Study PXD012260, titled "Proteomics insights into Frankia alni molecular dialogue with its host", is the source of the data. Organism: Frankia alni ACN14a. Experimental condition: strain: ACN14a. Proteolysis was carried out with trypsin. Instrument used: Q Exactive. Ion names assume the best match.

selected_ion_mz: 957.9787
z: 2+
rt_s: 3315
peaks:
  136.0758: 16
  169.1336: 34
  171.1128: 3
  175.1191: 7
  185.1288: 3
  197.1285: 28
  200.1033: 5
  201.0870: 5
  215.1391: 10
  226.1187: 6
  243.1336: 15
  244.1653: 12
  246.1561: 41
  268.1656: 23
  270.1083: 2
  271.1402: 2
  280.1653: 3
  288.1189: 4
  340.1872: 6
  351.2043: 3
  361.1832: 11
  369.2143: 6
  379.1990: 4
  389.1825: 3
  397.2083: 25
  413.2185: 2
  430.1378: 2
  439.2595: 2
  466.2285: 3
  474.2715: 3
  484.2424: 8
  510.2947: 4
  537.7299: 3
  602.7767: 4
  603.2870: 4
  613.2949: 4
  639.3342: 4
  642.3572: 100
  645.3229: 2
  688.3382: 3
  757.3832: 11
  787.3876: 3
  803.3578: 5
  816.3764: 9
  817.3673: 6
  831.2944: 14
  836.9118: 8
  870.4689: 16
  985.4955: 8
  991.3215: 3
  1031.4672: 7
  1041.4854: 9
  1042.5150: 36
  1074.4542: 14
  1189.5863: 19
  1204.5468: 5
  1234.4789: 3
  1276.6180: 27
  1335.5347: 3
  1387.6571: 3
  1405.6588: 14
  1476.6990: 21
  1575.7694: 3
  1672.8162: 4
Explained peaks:
175.1191 y1
246.1561 y2
361.1832 y3
474.2715 y4
642.3572 y6
757.3832 y7
870.4689 y8
985.4955 y9
1042.5150 y10
1189.5863 y11
1276.6180 y12
1405.6588 y13
1476.6990 y14
1575.7694 y15
1672.8162 y16
836.9118 y16^2
243.1336 b2
340.1872 b3
439.2595 b4
510.2947 b5
639.3342 b6
484.2424 y9-H2O^2
1387.6571 y13-H2O
215.1391 a2
169.1336 internal PV-CO
171.1128 internal VA
185.1288 internal AI
197.1285 internal PV
201.0870 internal AE
268.1656 internal PVA
270.1083 internal AES-H2O
288.1189 internal AES
397.2083 internal EPVA
What it could be:
- IEPVAESFGDLDPAIDAR 99%
Molecular formula: C84H131N21O30 | Theoretical neutral mass: 1913.9371 Da | Precursor error: +3.0 ppm | Share of listed intensity explained: 75% | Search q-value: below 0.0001